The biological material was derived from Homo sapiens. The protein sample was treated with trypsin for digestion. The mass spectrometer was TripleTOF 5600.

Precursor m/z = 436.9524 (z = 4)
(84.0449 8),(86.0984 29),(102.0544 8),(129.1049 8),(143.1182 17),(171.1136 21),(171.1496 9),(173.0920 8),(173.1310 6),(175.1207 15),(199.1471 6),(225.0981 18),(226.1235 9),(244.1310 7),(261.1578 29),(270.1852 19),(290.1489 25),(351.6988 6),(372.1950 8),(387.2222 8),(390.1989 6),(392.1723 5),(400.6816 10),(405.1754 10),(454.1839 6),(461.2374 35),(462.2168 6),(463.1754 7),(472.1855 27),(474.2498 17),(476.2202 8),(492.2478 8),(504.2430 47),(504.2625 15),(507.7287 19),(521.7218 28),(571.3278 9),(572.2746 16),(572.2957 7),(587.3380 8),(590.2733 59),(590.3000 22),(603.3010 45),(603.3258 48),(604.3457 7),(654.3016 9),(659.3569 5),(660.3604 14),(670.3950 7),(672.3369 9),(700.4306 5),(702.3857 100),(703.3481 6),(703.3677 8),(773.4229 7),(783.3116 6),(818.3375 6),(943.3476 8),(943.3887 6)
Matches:
1) SHGKDEEC(cam)VLEAENK, high, 99%
Modified residues: carbamidomethylation on C8 | Formula: C70H113N21O29S | Calculated mass: 1743.7734 Da | Share of listed intensity explained: 34% | Backbone bonds with an ion: 8 of 14 | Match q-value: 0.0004 | Observed mass: 1743.780 Da
Assignments:
ion	m/z
E-H2O immonium	84.0449
L/I immonium	86.0984
E immonium	102.0544
b2	225.0981
y2-NH3	244.1310
y2	261.1578
y3-H2O	372.1950
y3	390.1989
b7++	392.1723
y4	461.2374
b8-H2O++	463.1754
b8++	472.1855
b9++	521.7218
y5-H2O	572.2746
y5	590.2733
y6	703.3677
b7	783.3116
b8	943.3476